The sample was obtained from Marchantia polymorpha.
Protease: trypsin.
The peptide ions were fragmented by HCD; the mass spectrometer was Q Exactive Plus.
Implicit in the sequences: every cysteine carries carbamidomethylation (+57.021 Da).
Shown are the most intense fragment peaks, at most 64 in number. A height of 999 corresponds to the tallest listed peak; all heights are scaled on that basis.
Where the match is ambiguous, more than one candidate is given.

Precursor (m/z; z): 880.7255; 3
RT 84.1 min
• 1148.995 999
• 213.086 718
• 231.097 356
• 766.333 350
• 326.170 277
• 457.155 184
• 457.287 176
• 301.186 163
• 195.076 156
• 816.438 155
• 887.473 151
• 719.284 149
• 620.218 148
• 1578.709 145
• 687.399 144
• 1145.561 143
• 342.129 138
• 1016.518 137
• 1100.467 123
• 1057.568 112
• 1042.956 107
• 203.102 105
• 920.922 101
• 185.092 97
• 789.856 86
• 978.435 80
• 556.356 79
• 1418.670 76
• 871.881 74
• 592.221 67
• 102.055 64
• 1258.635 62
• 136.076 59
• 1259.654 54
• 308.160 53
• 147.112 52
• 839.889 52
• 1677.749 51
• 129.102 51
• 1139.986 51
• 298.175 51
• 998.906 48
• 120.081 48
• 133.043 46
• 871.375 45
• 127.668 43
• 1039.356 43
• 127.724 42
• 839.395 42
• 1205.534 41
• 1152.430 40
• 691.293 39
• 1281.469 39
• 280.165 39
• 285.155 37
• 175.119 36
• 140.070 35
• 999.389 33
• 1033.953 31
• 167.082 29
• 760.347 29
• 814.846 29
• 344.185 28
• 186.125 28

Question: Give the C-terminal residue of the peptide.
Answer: That is lysine (K).

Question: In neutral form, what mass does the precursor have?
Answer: It is 2639.155 Da, since (m/z − 1.00728) × 3 gives that value.

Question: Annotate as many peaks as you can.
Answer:
147.112 y1 +K
301.186 y3 +PG
457.287 y4 +R
556.356 y5 +V
687.399 y6 +M
816.438 y7 +E
887.473 y8 +A
1016.518 y9 +E
1145.561 y10 +E
1258.635 y11 +L
1418.670 y12 +C
1578.709 y13 +C
789.856 y13++
839.395 y14++ +V
920.922 y15++ +Y
978.435 y16++ +D
1042.956 y17++ +E
1100.467 y18++ +D
1148.995 y19++ +P
766.333 y19+++
1205.534 y20++ +I
231.097 b2 +ET
344.185 b3 +I
129.102 y1-H2O
186.125 y2-H2O
1033.953 y17-H2O++
1139.986 y19-H2O++
213.086 b2-H2O
326.170 b3-H2O
102.055 a1
203.102 a2
342.129 internal-PDE
457.155 internal-PDED
620.218 internal-PDEDY
719.284 internal-PDEDYV
133.043 Imm-C(cam)
136.076 Imm-Y
839.889 y14++ iso1

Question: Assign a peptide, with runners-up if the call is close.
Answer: ETIPDEDYVCCLEEAEMVRPGK
Conf.: 0.99